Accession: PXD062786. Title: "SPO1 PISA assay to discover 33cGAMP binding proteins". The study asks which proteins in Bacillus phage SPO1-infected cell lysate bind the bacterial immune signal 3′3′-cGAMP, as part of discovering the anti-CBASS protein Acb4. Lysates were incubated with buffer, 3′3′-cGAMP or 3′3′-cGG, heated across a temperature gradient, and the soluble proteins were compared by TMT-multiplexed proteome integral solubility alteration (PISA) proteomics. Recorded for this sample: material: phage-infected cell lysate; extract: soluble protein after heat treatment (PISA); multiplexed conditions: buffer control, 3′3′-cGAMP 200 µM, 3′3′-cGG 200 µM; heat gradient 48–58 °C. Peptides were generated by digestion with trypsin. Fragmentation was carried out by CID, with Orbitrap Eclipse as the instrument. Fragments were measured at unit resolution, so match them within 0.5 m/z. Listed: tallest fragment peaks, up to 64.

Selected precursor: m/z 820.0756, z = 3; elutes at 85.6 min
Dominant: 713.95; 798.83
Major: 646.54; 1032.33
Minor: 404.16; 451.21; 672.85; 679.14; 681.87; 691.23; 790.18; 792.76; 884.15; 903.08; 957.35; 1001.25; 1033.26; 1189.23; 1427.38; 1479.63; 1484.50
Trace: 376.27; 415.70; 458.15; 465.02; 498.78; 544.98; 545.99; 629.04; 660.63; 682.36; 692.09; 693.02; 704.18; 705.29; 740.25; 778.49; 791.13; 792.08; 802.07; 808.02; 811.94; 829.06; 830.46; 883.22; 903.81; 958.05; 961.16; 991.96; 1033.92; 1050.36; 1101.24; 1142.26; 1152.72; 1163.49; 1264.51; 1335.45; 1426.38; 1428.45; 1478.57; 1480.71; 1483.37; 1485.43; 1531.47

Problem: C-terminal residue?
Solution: R, arginine.

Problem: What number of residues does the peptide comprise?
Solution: Residue count: 20.

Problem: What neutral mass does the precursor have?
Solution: M = (m/z − 1.00728) × 3 = 2457.205 Da.

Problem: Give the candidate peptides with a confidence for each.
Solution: [TMTpro]-VLSGEIEPQTGDVHM[Oxidation]SPGER
P(correct): 0.99
Also possible: none in contention

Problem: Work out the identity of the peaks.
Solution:
458.15,y4
544.98,y5
829.06,y7
1426.38,y13
713.95,y13 2+
404.16,b1
790.18,b5
903.08,b6
1032.33,b7
884.15,b14 2+
957.35,b15 2+
1001.25,b16 2+
1142.26,b19 2+
991.96,b16-H2O 2+
791.13,b5 13C
1033.26,b7 13C

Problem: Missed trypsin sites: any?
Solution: No missed cleavages.